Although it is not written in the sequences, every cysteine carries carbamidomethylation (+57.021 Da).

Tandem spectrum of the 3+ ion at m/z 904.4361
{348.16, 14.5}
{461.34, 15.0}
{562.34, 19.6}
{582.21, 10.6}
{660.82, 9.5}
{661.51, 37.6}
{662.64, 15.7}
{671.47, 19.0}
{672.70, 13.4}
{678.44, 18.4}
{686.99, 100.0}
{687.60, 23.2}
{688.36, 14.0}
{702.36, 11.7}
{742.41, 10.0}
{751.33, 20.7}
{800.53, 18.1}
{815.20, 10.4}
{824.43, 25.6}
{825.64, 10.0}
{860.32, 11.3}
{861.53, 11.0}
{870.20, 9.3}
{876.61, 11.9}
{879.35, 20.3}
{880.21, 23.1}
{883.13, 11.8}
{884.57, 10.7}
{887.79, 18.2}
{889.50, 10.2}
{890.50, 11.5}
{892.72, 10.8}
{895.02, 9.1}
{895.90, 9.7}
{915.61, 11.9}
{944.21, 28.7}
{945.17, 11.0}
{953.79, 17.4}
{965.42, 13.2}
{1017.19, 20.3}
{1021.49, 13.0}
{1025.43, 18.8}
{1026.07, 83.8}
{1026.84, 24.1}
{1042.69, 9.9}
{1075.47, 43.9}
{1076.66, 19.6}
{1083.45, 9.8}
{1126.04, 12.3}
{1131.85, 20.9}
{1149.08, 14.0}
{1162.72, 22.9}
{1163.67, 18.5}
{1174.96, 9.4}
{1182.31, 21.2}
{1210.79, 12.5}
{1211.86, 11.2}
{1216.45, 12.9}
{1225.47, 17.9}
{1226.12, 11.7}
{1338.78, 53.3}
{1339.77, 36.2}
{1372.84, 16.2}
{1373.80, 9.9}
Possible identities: {"YVWLVYEQEQ(+0.98)PLSCDEPILSNK": "65%", "YVWLVYEQ(+0.98)EQPLSCDEPILSNK": "30%"}
The doubt is over which residue is modified.
Species: Mus musculus | Measured neutral mass: 2710.286 Da
Labelled peaks, assuming the first: [(348.16, "y3"), (461.34, "y4"), (562.34, "b4"), (661.51, "b5"), (662.64, "b5 isotope"), (671.47, "y6"), (686.99, "y12^2"), (751.33, "y13^2"), (800.53, "y7"), (824.43, "b6"), (880.21, "y15^2"), (915.61, "y8"), (1026.07, "y17^2"), (1075.47, "y9 or y18^2"), (1126.04, "b18^2"), (1162.72, "y10"), (1163.67, "y10 isotope"), (1210.79, "b9"), (1211.86, "b9 isotope"), (1225.47, "y20^2"), (1226.12, "b20^2"), (1372.84, "y12"), (1373.80, "y12 isotope")]

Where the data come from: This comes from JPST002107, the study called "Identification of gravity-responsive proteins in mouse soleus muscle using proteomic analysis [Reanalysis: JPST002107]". Source organism: Mus musculus. Peptides were generated by digestion with trypsin. Spectra from LTQ Orbitrap Elite, fragmentation method CID. The fragment scans are low resolution (about ±0.5 m/z).